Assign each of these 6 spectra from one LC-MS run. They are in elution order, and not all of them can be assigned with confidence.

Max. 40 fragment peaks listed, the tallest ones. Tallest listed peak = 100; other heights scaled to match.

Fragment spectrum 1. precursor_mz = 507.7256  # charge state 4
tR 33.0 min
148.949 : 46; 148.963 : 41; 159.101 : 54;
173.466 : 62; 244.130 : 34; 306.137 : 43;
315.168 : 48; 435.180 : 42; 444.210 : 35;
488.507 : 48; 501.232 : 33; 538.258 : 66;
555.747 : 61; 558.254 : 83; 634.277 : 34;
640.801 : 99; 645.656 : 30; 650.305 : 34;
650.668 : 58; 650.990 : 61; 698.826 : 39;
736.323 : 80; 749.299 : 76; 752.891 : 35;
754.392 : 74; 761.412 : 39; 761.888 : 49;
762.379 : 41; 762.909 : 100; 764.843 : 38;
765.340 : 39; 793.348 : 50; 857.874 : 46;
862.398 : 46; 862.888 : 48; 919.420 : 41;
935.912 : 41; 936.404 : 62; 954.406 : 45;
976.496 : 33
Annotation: 640.801: c13 2+; 558.254: c6; 736.323: z13 2+; 749.299: z6; 538.258: z9 2+; 555.747: c11 2+; 159.101: z1; 793.348: z15 2+; 315.168: c3; 857.874: z16 2+; 862.398: c17 2+; 954.406: c10; 306.137: z2; 435.180: z3; 935.912: c18 2+; 919.420: z8; 765.340: z14 2+ isotope; 764.843: z14 2+; 444.210: c4; 244.130: c2; 650.305: z11 2+; 634.277: z5; 501.232: c5
ID: EPAEGGDGSHRLGDAQEM(+15.99)R, probability 99%

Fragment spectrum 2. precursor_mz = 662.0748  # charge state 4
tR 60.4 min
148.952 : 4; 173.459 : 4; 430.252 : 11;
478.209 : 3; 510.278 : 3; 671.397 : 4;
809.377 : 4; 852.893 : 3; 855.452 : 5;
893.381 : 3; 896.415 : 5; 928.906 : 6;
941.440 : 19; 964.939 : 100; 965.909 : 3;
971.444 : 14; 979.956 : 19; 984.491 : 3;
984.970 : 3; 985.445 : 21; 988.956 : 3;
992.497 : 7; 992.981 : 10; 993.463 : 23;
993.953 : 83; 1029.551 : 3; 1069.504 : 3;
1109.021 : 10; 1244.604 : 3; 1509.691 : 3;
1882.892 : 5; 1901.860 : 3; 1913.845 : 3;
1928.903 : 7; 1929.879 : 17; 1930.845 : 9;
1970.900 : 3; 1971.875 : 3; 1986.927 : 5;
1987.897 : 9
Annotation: none made
ID: unidentified

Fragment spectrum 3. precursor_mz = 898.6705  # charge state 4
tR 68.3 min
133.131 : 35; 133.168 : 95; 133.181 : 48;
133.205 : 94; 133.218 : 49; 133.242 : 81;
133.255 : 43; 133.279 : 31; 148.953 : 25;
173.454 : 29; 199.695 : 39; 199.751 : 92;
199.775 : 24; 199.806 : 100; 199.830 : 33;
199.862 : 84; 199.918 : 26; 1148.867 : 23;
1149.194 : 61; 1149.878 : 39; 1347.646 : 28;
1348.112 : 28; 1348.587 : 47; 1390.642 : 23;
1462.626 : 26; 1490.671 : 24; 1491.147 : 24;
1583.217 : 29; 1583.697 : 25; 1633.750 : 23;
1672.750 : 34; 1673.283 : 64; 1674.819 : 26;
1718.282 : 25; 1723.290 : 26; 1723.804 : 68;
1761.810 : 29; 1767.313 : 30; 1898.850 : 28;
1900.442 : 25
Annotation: none made
ID: unassigned

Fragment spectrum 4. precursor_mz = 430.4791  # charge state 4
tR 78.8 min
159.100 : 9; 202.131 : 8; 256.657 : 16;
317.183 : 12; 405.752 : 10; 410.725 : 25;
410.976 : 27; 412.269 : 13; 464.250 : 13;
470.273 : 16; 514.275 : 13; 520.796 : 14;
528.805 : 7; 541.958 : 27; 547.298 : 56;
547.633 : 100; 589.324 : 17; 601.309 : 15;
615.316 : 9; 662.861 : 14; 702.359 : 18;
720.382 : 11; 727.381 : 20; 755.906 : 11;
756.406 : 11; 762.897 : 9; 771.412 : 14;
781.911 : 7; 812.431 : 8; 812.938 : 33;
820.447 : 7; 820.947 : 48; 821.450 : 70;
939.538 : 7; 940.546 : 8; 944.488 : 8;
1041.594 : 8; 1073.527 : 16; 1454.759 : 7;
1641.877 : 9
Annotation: 159.100: z1
ID: SLGGAVAIHLASENSHR, probability 45% / none of these, probability 55%

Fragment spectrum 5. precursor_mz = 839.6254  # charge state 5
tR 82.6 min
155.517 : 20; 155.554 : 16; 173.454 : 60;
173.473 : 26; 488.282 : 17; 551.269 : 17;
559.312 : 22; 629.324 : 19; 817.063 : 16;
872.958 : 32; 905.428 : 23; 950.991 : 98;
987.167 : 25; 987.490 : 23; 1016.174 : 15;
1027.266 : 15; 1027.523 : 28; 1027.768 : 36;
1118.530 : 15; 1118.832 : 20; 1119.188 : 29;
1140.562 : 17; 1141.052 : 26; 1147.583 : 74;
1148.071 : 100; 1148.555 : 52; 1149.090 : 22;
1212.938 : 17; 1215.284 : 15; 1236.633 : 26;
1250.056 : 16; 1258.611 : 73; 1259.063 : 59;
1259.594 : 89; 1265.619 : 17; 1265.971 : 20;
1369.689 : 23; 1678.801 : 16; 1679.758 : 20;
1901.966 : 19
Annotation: none made
ID: no reliable match

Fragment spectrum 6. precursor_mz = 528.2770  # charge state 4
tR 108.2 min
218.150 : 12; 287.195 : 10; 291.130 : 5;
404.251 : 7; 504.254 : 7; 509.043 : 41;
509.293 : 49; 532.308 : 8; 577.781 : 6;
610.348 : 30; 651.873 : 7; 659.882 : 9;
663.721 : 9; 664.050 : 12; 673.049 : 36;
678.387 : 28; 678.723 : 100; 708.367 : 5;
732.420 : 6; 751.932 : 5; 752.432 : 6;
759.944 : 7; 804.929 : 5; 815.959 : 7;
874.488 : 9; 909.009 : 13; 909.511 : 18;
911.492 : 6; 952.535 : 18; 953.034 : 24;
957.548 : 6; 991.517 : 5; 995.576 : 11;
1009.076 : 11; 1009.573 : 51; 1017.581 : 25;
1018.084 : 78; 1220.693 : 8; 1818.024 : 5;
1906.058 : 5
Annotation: 504.254: c5; 957.548: c9; 577.781: z11 2+; 291.130: c3; 708.367: c14 2+
ID: ESGRGNLLINAESGLLSHDK, probability 60% / none of these, probability 40%

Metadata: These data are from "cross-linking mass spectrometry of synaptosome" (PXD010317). Sample source (organism): Mus musculus. Cross-linking mass spectrometry with the MS-cleavable cross-linker DSSO was used to map protein-protein interactions and complex architecture in synaptosome and microsome fractions from mouse hippocampus and cerebellum. Each preparation was fractionated by strong cation exchange and the later, higher-charged fractions were analysed by LC-MS. Experimental condition: run type: fraction series; strain: C57BL/6; material: hippocampus; extract: synaptosome fraction; treatment: DSSO cross-linking; fraction: SCX fraction 18. The digest was prepared with trypsin. Instrument: LTQ Orbitrap Elite, ETD.